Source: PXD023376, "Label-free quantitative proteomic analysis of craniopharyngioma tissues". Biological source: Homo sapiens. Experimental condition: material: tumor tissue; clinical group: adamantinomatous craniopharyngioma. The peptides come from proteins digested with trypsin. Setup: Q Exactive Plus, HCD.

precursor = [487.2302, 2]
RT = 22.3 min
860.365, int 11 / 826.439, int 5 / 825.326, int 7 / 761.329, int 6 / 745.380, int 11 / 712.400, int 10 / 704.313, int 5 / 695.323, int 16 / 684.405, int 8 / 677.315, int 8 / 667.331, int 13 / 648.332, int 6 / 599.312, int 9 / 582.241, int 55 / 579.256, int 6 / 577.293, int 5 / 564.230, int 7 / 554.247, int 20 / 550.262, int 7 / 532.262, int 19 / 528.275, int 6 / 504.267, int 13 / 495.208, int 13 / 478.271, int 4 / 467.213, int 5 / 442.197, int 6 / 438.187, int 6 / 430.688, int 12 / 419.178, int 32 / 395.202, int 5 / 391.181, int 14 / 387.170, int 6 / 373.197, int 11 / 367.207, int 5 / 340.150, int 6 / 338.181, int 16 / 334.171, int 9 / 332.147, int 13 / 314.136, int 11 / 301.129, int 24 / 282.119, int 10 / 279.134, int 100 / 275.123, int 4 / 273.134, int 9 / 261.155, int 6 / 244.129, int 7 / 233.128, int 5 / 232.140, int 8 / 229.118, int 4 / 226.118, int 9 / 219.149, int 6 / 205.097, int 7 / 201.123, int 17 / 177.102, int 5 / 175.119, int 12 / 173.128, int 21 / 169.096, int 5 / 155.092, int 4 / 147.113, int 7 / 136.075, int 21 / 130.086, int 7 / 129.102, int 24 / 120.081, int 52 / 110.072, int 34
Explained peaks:
279.134	y2
110.072	Imm-H
419.178	int(SGHH)
136.075	Imm-Y
173.128	a2
532.262	b5
201.123	b2
695.323	b6
495.208	int(GHHY)
504.267	a5
332.147	int(GHH)
667.331	a6
430.688	y7++
860.365	y7
282.119	int(SGH)
677.315	b6-H2O
442.197	y3
387.170	y6++
438.187	int(HHY)
579.256	y4
367.207	a4
395.202	b4
Peptide call: ISGHHYPY
Confidence: 0.95
Modifications: none
Formula: C46H60N12O12
Monoisotopic mass: 972.4454 Da
Cleavages seen: 5 of 7
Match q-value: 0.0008
Protein: V-set and immunoglobulin domain-containing protein 8 (VSIG8, P0DPA2)
Protein positions: 183-190
Taxon: Homo sapiens
Measured neutral mass: 972.446 Da